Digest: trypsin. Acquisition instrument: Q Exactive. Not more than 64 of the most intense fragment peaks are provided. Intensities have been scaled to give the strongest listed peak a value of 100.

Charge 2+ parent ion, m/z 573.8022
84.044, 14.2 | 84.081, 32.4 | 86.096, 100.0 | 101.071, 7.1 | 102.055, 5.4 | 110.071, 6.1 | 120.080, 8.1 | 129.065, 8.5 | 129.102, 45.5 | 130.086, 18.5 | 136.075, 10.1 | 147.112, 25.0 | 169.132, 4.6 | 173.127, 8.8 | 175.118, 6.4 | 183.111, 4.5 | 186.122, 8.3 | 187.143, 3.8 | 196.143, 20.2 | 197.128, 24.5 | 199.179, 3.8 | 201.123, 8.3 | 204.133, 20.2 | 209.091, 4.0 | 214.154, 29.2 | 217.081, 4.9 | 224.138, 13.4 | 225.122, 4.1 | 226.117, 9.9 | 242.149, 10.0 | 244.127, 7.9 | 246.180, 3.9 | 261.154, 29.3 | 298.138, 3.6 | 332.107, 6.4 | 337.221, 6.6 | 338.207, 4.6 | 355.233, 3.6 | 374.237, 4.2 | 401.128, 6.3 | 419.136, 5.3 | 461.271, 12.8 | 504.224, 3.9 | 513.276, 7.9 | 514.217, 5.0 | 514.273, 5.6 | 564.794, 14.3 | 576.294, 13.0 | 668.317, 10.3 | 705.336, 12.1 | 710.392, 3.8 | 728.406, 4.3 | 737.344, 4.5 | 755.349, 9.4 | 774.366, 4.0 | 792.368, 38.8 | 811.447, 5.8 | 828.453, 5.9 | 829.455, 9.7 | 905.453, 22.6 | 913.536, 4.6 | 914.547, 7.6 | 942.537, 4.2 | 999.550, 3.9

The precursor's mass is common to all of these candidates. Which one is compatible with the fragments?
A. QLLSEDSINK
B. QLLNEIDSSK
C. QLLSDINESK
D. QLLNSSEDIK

A, namely QLLSEDSINK. The number of matched b and y ions is 10 for A, 5 for B, 6 for C and 5 for D.

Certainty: 0.99
Marked peaks: {"L/I immonium": 86.10, "y1-H2O": 129.10, "y7": 792.37, "K-NH3 immonium": 84.08, "y2": 261.15, "a2": 214.15, "y1": 147.11, "y8": 905.45, "y1-NH3": 130.09, "prec-H2O(2+)": 564.79, "E-H2O immonium": 84.04, "b2-H2O": 224.14, "y5": 576.29, "y4": 461.27, "y6": 705.34, "b6-H2O": 668.32, "b2": 242.15, "b7-H2O": 755.35, "internal LS-CO": 173.13, "internal LS": 201.12, "y2-NH3": 244.13, "a1": 101.07, "b3-H2O": 337.22, "internal SED": 332.11, "E immonium": 102.06, "internal SEDS": 419.14, "internal SE": 217.08, "b3-NH3": 338.21, "internal LS-H2O": 183.11, "y3": 374.24, "b2-NH3": 225.12, "b3": 355.23}